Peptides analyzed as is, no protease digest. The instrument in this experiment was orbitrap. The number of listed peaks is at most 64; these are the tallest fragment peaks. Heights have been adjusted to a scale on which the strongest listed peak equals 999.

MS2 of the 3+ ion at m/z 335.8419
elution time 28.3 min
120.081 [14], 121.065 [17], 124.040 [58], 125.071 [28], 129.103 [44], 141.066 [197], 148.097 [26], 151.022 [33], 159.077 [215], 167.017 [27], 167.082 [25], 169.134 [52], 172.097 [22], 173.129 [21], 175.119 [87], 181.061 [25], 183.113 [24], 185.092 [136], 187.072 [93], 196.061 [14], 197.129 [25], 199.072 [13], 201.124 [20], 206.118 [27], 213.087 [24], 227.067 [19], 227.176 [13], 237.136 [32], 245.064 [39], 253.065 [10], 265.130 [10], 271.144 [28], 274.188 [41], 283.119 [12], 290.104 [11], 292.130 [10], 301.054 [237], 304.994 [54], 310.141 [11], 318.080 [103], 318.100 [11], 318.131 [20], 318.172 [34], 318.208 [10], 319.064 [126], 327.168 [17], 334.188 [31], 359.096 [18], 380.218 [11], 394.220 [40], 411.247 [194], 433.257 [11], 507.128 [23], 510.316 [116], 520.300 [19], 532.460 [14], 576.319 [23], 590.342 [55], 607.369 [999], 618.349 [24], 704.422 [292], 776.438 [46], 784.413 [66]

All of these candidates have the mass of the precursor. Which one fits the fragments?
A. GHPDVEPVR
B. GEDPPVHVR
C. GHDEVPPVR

Option B.

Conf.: 0.99
Annotated peaks: {"159.077": "a2", "169.134": "PV-CO internal", "175.119": "y1", "185.092": "DP-CO internal", "187.072": "b2", "197.129": "PV internal", "213.087": "DP internal", "237.136": "VH internal", "274.188": "y2", "310.141": "DPP internal", "334.188": "PVH internal", "394.220": "y3-NH3", "411.247": "y3", "433.257": "PVHV internal", "510.316": "y4", "590.342": "y5-NH3", "607.369": "y5", "704.422": "y6"}